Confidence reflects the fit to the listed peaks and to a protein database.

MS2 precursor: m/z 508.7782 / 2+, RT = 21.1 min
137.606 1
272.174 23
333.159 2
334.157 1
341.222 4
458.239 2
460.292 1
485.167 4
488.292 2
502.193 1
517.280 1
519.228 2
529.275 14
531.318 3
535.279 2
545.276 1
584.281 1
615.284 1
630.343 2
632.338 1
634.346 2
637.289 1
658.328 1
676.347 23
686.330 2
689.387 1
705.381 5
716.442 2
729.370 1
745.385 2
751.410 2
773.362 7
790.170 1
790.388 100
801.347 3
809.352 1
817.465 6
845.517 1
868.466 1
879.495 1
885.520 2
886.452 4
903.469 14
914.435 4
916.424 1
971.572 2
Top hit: IINFAADPR
Chance of being right: 0.99
Mods: none; Monoisotopic mass: 1015.5451 Da; Intensity explained: 76%; Bonds covered: 6 of 8; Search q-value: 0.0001; Observed mass: 1015.542 Da; Order not shown by the fragments: A6-D7, P8-R9
Matched peaks: [(272.174, "y2"), (333.159, "int. NFA"), (341.222, "b3"), (458.239, "y4"), (460.292, "a4"), (488.292, "b4"), (529.275, "y5"), (658.328, "y6-H2O"), (676.347, "y6"), (745.385, "b7"), (773.362, "y7-NH3"), (790.388, "y7"), (886.452, "y8-NH3"), (903.469, "y8")]

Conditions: Sample species: Phytophthora nicotianae. Conditions of this sample: material: zoospore flagella membrane fraction; time: zoospore stage; medium: V8 liquid medium, then 2% water agar for 7 days, zoospores released in water; extract: membrane-enriched (Mem-PER), SDS-PAGE gel band in-gel tryptic digest. Digest: trypsin. The experiment used timsTOF Pro as its mass spectrometer.